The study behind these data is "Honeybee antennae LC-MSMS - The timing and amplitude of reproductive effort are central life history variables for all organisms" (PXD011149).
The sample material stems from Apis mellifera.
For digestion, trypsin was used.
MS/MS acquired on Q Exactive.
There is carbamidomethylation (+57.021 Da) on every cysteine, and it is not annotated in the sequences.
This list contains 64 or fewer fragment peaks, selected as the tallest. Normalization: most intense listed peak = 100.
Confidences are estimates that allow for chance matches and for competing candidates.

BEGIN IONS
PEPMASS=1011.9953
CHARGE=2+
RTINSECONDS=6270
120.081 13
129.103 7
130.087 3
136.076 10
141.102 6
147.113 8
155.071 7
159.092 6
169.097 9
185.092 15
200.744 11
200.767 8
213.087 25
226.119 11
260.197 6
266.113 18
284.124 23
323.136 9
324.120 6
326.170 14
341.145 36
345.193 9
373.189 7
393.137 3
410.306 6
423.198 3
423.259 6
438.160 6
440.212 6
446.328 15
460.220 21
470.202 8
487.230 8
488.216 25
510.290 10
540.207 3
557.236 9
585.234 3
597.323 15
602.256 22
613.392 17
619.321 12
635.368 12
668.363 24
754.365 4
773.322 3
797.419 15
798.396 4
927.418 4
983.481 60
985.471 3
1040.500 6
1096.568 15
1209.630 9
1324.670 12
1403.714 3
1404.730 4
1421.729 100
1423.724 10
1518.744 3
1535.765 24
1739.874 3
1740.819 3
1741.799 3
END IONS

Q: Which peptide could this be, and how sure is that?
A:
  DPAGFNPDLIWEASSYLK | 0.99

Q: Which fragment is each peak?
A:
1421.729,y12
983.481,y8
341.145,b4
488.216,b5
213.087,b2
668.363,y6
1535.765,y13
284.124,b3
602.256,b6
460.220,a5
266.113,b3-H2O
597.323,y5
1096.568,y9
185.092,a2
326.170,PDL internal
120.081,F immonium
1324.670,y11
226.119,PAG internal
510.290,y4
136.076,Y immonium
169.097,PA internal
323.136,b4-H2O
147.113,y1
470.202,b5-H2O
487.230,PAGFN internal
129.103,y1-H2O
373.189,PAGF internal
423.259,y3
141.102,PA-CO internal
1040.500,b10
159.092,W immonium
260.197,y2
440.212,NPDL internal
927.418,b9
1518.744,y13-NH3
585.234,b6-NH3
1739.874,y15
1403.714,y12-H2O
130.087,y1-NH3